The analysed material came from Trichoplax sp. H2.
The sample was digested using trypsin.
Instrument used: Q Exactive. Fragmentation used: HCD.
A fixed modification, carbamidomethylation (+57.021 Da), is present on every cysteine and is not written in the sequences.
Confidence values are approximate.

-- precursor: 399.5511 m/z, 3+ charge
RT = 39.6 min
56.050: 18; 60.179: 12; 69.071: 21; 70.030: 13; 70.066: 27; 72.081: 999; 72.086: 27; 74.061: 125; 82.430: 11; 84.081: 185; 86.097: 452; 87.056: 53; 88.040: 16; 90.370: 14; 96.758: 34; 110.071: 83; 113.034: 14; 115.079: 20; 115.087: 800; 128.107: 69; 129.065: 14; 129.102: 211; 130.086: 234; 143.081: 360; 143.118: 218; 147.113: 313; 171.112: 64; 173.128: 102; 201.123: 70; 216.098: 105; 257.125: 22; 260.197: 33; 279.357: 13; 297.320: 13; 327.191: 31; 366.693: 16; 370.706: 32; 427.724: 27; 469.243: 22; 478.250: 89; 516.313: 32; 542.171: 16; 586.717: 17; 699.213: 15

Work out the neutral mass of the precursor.
It comes to 1195.631 Da, via (m/z − 1.00728) × 3.

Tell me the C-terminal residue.
K = lysine.

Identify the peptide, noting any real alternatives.
1. AAVTNSHANAIK: secure

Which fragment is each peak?
72.08 -> imm. V | 115.09 -> a2 | 86.10 -> imm. L/I | 143.08 -> b2 | 147.11 -> y1 | 130.09 -> y1-NH3 | 143.12 -> internal AV-CO | 129.10 -> y1-H2O | 84.08 -> imm. K-NH3 | 74.06 -> y1++ | 216.10 -> internal TN | 173.13 -> internal VT-CO | 478.25 -> y9++ | 110.07 -> imm. H | 201.12 -> internal VT | 171.11 -> internal AV | 87.06 -> imm. N | 260.20 -> y2 | 370.71 -> y7++ | 516.31 -> y5 | 327.19 -> y6++ | 427.72 -> y8++ | 469.24 -> y9-H2O++ | 257.13 -> internal ANA